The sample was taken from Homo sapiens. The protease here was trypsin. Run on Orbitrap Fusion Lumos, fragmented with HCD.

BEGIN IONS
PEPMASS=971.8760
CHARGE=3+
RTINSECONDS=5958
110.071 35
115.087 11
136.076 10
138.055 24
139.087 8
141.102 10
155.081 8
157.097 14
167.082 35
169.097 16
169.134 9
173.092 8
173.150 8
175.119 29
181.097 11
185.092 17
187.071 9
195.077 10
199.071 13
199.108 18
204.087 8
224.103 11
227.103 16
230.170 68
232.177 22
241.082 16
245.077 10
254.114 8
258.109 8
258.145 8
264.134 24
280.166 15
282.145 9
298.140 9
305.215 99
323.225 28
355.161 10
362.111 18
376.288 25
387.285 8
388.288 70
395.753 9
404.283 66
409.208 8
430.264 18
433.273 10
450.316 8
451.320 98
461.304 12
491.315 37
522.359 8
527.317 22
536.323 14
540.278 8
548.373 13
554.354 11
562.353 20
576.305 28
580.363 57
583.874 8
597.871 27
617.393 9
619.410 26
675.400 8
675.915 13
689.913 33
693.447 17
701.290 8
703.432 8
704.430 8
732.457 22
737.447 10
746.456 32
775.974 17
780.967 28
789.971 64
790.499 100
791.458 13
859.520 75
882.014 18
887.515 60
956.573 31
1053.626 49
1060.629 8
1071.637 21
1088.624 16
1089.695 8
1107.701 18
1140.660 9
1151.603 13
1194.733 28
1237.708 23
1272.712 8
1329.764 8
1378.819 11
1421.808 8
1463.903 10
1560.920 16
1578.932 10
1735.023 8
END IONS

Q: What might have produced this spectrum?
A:
- [TMTpro]-VSPSK[TMTpro]SPSLSPSPPS[Phospho]PLEK[TMTpro], probability 99%

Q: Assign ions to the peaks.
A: internal SP-CO 157.097, internal SP-H2O 167.082, internal SP 185.092, internal PSP-H2O 264.134, internal PSP 282.145, tag ion 305.215, internal PPS[Phospho] 362.111, a1 376.288, y4++ 395.753, b1 404.283, y5-H3PO4++ 430.264, y1 451.320, b2 491.315, y7-H3PO4++ 527.317, b5++ 554.354, y2-H2O 562.353, y7++ 576.305, y2 580.363, b6++ 597.871, internal PSK[TMTpro] 617.393, b4 675.400, b8++ 689.913, y3 693.447, internal PPS[Phospho]PLE 701.290, internal SPSK[TMTpro] 704.430, b9-H2O++ 737.447, b9++ 746.456, b10-H2O++ 780.967, b10++ 789.971, y4 790.499, y5-H3PO4 859.520, b12++ 882.014, y6-H3PO4 956.573, y7-H3PO4 1053.626, b5-H2O 1089.695, b5 1107.701, y8-H3PO4 1140.660, y7 1151.603, b6 1194.733, y9-H3PO4 1237.708, b8 1378.819, b10-H2O 1560.920, b10 1578.932

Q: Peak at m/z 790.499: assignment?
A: The ion y4 accounts for m/z 790.499: the last 4 residues (PLEK), charge 1+.

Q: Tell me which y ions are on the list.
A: y1, y2, y3, y4 and y7.